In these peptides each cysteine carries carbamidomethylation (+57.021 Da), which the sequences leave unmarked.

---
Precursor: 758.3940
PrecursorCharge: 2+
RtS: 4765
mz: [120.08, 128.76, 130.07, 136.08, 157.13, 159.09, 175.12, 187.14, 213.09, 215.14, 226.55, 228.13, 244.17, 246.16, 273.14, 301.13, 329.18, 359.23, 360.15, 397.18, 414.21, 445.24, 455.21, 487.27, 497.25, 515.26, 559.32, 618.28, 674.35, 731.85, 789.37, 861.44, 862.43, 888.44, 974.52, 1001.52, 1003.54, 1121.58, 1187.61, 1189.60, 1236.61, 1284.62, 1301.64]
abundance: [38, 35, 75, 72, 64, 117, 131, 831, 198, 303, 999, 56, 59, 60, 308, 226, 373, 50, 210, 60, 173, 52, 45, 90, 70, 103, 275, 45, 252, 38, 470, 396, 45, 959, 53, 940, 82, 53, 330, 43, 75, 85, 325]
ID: TINWLVDDAEIAR
Estimated probability: 99%
Also possible: nothing close
Theoretical neutral mass: 1514.7729 Da | Cleavages seen: 9 of 12 | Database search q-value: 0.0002 | Stretches of unproven order: T1-I2, A9-I11
Peaks accounted for:
175.12  y1 +R
246.16  y2 +A
559.32  y5 +AEI
674.35  y6 +D
789.37  y7 +D
888.44  y8 +V
1001.52  y9 +L
1187.61  y10 +W
1301.64  y11 +N
215.14  b2 +TI
329.18  b3 +N
515.26  b4 +W
1284.62  y11-NH3
497.25  b4-H2O
187.14  a2
487.27  a4
228.13  internal IN
273.14  internal NW-CO
301.13  internal NW
414.21  internal INW
159.09  W immonium

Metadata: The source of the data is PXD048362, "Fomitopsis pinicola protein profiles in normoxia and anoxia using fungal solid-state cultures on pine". The sample was taken from Fomitopsis pinicola. The proteins were cleaved with trypsin. The experiment used Orbitrap Exploris 480 as its mass spectrometer.